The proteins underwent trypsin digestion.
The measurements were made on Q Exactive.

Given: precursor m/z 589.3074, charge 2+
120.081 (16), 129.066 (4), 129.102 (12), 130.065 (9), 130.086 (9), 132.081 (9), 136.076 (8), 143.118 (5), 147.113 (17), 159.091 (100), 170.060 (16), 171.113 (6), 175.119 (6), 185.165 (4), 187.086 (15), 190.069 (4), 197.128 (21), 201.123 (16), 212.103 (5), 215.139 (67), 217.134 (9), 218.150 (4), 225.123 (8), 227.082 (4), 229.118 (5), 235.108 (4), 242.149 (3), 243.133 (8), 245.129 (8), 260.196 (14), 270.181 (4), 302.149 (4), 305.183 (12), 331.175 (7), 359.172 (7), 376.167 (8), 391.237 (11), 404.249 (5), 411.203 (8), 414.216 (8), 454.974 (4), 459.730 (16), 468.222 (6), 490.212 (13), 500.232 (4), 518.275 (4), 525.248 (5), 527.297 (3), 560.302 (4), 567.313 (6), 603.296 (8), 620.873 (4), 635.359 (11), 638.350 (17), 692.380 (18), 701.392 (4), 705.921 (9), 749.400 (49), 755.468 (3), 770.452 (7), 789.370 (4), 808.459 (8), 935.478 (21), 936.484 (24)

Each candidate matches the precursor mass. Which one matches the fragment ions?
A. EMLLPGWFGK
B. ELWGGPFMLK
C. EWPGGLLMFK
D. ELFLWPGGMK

It's B: ELWGGPFMLK. Count the b and y ions that match: 1 for A, 8 for B, 1 for C and 4 for D.

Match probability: 0.99
Marked peaks: 147.113 -> y1, 260.196 -> y2, 391.237 -> y3, 635.359 -> y5, 692.380 -> y6, 749.400 -> y7, 935.478 -> y8, 243.133 -> b2, 129.102 -> y1-H2O, 130.086 -> y1-NH3, 459.730 -> y8-NH3++, 225.123 -> b2-H2O, 411.203 -> b3-H2O, 468.222 -> b4-H2O, 525.248 -> b5-H2O, 215.139 -> a2, 212.103 -> int. GGP, 217.134 -> int. PF-CO, 245.129 -> int. PF, 302.149 -> int. GPF, 359.172 -> int. GGPF, 376.167 -> int. PFM, 414.216 -> int. LWGG, 120.081 -> imm F, 159.091 -> imm W, 936.484 -> y8 iso1